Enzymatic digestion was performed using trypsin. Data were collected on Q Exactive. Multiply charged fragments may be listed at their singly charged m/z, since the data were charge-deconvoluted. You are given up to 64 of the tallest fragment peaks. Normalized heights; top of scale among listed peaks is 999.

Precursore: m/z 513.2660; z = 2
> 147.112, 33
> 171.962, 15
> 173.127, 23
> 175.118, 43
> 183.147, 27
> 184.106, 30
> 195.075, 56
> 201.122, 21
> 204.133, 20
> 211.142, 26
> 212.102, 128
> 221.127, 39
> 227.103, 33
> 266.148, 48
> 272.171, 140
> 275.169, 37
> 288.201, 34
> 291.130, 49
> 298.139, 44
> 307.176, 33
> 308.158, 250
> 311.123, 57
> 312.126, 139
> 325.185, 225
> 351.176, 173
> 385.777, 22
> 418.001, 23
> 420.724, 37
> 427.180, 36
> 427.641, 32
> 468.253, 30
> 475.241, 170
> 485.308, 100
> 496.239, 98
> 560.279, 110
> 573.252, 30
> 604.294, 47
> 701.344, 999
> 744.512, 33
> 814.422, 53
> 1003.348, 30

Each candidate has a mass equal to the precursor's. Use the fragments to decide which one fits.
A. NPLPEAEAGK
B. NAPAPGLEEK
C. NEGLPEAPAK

Chosen: A (NPLPEAEAGK). Ion matches (b and y): 9 for A, 2 for B and 1 for C.

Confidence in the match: confident, 99%
Fragment annotation: 147.112 = y1 | 183.147 = int(PL-CO) | 184.106 = a2 | 195.075 = b2-NH3 | 204.133 = y2 | 211.142 = int(PL) | 212.102 = b2 | 227.103 = int(PE) | 275.169 = y3 | 298.139 = int(PEA) | 307.176 = b3-H2O | 308.158 = b3-NH3 | 325.185 = b3 | 351.176 = y7^2+ | 427.180 = int(PEAE) | 604.294 = y6 | 701.344 = y7 | 814.422 = y8